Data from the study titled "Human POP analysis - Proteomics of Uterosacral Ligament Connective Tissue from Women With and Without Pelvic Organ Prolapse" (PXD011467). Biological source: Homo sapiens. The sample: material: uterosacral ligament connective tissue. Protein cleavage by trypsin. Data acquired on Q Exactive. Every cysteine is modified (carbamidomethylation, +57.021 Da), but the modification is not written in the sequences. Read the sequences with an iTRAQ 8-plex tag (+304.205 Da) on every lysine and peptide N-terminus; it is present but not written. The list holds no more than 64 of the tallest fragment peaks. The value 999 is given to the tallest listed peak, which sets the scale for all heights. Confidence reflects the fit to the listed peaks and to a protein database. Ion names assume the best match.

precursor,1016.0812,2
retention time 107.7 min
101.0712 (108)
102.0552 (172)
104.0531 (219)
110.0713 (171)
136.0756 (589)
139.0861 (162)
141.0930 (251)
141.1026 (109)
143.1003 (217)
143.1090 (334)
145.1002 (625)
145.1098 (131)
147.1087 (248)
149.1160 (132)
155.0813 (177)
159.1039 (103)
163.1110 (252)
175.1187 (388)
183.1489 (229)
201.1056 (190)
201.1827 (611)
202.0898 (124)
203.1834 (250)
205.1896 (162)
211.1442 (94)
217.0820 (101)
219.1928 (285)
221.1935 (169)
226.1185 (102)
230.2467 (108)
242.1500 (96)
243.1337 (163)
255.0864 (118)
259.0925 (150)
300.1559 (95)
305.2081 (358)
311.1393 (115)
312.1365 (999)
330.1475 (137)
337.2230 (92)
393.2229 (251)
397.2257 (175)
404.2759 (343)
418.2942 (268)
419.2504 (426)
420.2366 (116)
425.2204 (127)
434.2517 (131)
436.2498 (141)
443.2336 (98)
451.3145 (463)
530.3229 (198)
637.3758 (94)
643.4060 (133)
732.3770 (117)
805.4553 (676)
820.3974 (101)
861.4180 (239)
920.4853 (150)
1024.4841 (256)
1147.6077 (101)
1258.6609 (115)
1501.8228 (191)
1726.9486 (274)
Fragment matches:
  101.07 Q immonium
  102.06 E immonium
  175.12 y1
  393.22 y3
  530.32 b2
  643.41 b3
  805.46 y7
  920.49 y8
  1147.61 y10
  1501.82 y13
Potential peptides:
  PQLLQNIN(deam)GIIEAFR | 0.99
Mods: deamidation on N8
Theoretical neutral mass: 2030.1467 Da
Protein match: Cornulin (CRNN, Q9UBG3)
Order not fixed by the main ion series: P1-Q2, L4-Q5, N6-I7, G9-E12, A13-F14